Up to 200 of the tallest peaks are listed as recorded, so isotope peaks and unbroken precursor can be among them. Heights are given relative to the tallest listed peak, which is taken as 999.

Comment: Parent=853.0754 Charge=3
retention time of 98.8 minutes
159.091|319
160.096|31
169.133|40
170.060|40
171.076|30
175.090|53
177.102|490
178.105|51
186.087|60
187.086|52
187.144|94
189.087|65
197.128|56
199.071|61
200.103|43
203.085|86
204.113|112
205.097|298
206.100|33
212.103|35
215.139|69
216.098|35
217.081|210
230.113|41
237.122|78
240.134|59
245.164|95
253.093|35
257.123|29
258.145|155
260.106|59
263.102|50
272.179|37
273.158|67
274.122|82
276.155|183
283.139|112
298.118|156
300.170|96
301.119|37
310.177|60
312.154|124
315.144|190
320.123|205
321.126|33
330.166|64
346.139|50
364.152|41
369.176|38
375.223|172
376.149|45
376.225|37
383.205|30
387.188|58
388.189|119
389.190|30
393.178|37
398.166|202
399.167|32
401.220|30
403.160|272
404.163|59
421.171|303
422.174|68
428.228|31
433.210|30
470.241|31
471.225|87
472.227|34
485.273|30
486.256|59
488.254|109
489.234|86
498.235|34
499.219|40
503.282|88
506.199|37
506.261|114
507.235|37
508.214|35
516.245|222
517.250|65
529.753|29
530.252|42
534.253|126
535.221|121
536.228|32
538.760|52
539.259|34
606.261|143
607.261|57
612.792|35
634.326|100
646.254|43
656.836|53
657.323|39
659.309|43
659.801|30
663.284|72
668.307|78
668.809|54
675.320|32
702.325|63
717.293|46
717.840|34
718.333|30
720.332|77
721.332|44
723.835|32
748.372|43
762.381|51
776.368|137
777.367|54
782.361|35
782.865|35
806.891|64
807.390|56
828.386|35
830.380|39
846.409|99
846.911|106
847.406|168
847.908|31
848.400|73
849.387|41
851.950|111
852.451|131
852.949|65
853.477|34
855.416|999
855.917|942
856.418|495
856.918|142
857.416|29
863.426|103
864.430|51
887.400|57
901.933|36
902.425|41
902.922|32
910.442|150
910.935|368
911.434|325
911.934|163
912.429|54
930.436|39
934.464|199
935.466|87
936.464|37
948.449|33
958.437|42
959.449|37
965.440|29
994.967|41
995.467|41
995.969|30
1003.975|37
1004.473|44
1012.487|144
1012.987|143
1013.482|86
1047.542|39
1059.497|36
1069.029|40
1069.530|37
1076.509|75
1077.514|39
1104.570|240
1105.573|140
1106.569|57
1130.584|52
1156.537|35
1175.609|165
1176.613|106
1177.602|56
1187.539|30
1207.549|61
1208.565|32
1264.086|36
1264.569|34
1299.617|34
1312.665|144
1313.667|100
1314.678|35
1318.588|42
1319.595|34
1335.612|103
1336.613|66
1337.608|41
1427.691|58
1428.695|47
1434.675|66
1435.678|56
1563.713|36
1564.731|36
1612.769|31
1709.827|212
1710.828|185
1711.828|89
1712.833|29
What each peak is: imm(W) = 159.091 | imm(W) isotope = 160.096 | a2 = 177.102 | a2 isotope = 178.105 | internal GQ = 186.087 | b2-H2O = 187.086 | internal TL-CO = 187.144 | internal DT-CO = 189.087 | internal TL-H2O = 197.128 | internal DT-H2O = 199.071 | b2 = 205.097 | b2 isotope = 206.100 | internal TQ-H2O = 212.103 | internal TL = 215.139 | internal DT = 217.081 | internal TQ = 230.113 | internal DH = 253.093 | y2-H2O = 258.145 | internal QM = 260.106 | internal FD = 263.102 | y2 = 276.155 | internal QPG = 283.139 | internal LW = 300.170 | internal DTL-H2O = 312.154 | internal WQ = 315.144 | b3 = 320.123 | b3 isotope = 321.126 | internal DTL = 330.166 | internal FDT-H2O = 346.139 | internal FDT = 364.152 | y3 = 375.223 | y3 isotope = 376.225 | internal TLW-H2O = 383.205 | a4 = 393.178 | internal PGQD = 398.166 | internal PGQD isotope = 399.167 | internal TLW = 401.220 | b4-H2O = 403.160 | b4-H2O isotope = 404.163 | b4 = 421.171 | b4 isotope = 422.174 | internal LWQ = 428.228 | y4-H2O = 485.273 | y4-NH3 = 486.256 | y4 = 503.282 | a5 = 506.261 | b5-H2O = 516.245 | b5-H2O isotope = 517.250 | b5 = 534.253 | internal PGQDH = 535.221 | internal PGQDH isotope = 536.228 | internal PGQDHA = 606.261 | internal PGQDHA isotope = 607.261 | y5 = 634.326 | y12^2 = 656.836 | b6-H2O = 702.325 | b6 = 720.332 | b6 isotope = 721.332 | y6 = 762.381 | y15^2 = 806.891 | y15^2 isotope = 807.390 | b7-H2O = 830.380 | y7-NH3 = 846.409 | precursor-NH3^3 = 847.406 | y16^2 = 855.416 | y16^2 isotope = 855.917 | y16^2 2nd isotope = 856.418 | y16^2 3rd isotope = 856.918 | y7 = 863.426 | y7 isotope = 864.430 | y17-H2O^2 = 910.442 | y17-NH3^2 = 910.935 | y17-NH3^2 isotope = 911.434 | y17-NH3^2 2nd isotope = 911.934 | y17-NH3^2 3rd isotope = 912.429 | y8 = 934.464 | y8 isotope = 935.466 | y8 2nd isotope = 936.464 | y18-NH3^2 = 1003.975 | y18-NH3^2 isotope = 1004.473 | y18^2 = 1012.487 | y18^2 isotope = 1012.987 | y18^2 2nd isotope = 1013.482 | y9 = 1047.542 | y19^2 = 1069.029 | y19^2 isotope = 1069.530 | y10 = 1104.570 | y10 isotope = 1105.573 | y10 2nd isotope = 1106.569 | y11 = 1175.609 | y11 isotope = 1176.613 | y12 = 1312.665 | y12 isotope = 1313.667 | y12 2nd isotope = 1314.678 | y13 = 1427.691 | y13 isotope = 1428.695 | y15 = 1612.769 | y16 = 1709.827 | y16 isotope = 1710.828 | y16 2nd isotope = 1711.828 | y16 3rd isotope = 1712.833
Candidate peptides:
1. GFDTLWQPGQDHAGIATQMQVEK | high, 99%
PTMs: none; Calculated monoisotopic mass: 2556.2067 Da; Matched intensity: 71%; Bonds covered: 19 of 22; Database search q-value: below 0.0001; From protein: Valine--tRNA ligase (valS, Q5LP30); Location: 73-95; Organism: Ruegeria pomeroyi; Neutral mass: 2556.204 Da

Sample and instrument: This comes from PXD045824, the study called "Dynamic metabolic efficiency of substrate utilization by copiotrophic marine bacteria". Species listed for the study: Alteromonas macleodii and Ruegeria pomeroyi DSS-3. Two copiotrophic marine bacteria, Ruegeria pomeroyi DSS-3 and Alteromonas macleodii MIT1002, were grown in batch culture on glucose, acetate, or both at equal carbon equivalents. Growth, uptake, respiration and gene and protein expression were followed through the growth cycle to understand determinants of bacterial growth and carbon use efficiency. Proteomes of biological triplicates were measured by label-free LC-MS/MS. Sample conditions: strain: DSS-3; material: cells; medium: glucose + acetate. Enzyme: trypsin. Tandem mass spectra were obtained on Orbitrap Fusion.